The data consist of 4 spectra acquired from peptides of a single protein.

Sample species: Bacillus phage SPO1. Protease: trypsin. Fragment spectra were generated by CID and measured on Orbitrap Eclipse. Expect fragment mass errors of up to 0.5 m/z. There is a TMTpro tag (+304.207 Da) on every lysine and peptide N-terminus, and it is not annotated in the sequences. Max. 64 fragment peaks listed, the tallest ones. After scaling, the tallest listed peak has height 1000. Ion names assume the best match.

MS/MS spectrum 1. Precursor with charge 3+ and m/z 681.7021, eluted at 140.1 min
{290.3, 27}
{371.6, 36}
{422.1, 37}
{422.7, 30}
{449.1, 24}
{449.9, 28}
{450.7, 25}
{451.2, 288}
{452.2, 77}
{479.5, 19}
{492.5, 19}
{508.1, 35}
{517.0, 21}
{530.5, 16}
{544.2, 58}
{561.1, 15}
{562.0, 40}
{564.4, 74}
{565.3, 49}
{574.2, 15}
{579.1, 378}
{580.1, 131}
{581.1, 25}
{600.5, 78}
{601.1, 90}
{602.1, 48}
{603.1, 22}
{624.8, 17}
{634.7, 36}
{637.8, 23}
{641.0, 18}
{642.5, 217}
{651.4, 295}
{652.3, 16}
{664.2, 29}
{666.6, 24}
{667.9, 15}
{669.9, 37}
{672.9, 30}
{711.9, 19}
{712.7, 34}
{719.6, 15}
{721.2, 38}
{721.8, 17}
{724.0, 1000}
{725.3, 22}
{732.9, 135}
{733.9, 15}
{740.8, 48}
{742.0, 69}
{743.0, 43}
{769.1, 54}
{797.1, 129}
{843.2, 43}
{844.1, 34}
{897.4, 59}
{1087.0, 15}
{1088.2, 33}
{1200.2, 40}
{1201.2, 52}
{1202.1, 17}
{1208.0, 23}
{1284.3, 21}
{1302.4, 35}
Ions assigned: y1 451.2; y2 579.1; y3 742.0; y3^2+ 371.6; b6^2+ 544.2; b8^2+ 651.4; b9^2+ 732.9; b10^2+ 797.1; y7^2+ or b7^2+ 601.1; b8-18^2+ or b8-17^2+ 642.5; y3-18 or b9-18^2+ 724.0; y1 isotope 452.2; y2 isotope 580.1; y3 isotope 743.0
Call: EVFYDEITYQK, very high, 99%

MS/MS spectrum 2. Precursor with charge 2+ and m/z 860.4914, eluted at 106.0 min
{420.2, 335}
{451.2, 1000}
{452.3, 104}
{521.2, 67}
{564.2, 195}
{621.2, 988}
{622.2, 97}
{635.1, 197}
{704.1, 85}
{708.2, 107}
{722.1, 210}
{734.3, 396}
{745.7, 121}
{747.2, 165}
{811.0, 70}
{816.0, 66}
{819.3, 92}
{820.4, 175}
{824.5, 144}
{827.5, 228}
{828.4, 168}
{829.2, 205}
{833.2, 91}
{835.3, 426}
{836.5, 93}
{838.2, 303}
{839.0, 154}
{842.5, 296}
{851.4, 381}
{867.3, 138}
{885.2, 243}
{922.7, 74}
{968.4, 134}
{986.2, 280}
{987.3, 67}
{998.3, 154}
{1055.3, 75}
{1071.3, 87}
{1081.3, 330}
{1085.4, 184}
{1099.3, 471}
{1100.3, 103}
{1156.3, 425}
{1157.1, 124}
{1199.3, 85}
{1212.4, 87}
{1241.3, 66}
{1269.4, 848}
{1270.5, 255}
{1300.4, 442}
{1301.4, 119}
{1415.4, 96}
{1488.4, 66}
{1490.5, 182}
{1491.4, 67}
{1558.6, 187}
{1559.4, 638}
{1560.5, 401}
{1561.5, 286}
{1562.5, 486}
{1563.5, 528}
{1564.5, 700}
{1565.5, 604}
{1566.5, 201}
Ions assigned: y1 451.2; y2 564.2; y3 621.2; y4 734.3; y5 835.3; y6 998.3; y7 1085.4; y8 1199.3; y9 1300.4; b2 521.2; b3 635.1; b4 722.1; b5 885.2; b6 986.2; b7 1099.3; b8 1156.3; b9 1269.4; b4-18 704.1; b5-18 867.3; b7-18 1081.3; p-18^2+ 851.4; y1 isotope 452.3; y3 isotope 622.2; y5 isotope 836.5; b6 isotope 987.3; b7 isotope 1100.3; b8 isotope 1157.1; b9 isotope 1270.5; y9 isotope 1301.4
Call: DTNSYTLGIK, very high, 99%

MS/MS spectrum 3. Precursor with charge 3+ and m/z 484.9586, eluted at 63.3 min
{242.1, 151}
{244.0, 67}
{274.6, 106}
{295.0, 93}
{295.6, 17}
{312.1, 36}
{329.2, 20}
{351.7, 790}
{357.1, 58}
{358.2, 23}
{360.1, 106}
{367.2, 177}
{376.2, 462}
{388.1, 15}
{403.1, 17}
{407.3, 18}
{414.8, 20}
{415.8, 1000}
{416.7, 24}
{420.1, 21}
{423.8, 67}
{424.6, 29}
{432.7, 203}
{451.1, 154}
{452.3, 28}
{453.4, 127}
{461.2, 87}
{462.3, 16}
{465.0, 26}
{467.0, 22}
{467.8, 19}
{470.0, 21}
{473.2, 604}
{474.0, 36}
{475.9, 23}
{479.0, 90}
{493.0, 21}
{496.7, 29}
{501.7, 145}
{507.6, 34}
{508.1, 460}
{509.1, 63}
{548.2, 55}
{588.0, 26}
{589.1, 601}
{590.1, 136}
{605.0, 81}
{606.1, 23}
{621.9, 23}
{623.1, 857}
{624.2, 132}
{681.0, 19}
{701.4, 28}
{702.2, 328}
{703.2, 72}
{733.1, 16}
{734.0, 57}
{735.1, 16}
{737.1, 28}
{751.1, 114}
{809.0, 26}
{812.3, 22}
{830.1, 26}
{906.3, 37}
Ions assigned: y1 451.1; y2 508.1; y3 623.1; y3^2+ 312.1; y4 751.1; y4^2+ 376.2; y5^2+ 432.7; y6^2+ 496.7; b2 461.2; b3 589.1; b3^2+ 295.0; b4 702.2; b4^2+ 351.7; b5^2+ 415.8; b6^2+ 473.2; b7^2+ 501.7; y4-18^2+ 367.2; b5-18 812.3; p-18^3+ 479.0; y1 isotope 452.3; b2 isotope 462.3; y2 isotope 509.1; b3 isotope 590.1; y3 isotope 624.2; b4 isotope 703.2
Call: GVQIQDGK, very high, 99%

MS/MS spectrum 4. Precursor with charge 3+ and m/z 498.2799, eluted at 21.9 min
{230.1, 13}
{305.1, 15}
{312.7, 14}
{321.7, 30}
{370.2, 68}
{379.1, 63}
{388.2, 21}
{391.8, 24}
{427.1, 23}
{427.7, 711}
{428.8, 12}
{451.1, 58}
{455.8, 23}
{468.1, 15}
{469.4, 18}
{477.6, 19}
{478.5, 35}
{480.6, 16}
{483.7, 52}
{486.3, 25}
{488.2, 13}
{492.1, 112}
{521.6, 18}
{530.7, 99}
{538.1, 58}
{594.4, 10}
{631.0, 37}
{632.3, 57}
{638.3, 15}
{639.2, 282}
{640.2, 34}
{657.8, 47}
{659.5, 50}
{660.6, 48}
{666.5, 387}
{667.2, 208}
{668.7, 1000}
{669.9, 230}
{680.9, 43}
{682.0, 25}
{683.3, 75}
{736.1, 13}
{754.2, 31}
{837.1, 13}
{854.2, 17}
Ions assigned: y1 451.1; y2 538.1; y3 639.2; y4 754.2; b3^2+ 370.2; b4^2+ 427.7; p-18^3+ 492.1; y3 isotope 640.2
Call: YRDDTSK, very high, 99%

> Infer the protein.
Gp2.43 (2.43, B6V2M3).

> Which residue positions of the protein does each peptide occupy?
EVFYDEITYQK (13-23), YRDDTSK (24-30), GVQIQDGK (94-101), DTNSYTLGIK (108-117).

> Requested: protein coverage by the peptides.
Covered residues: 36/437 (8%).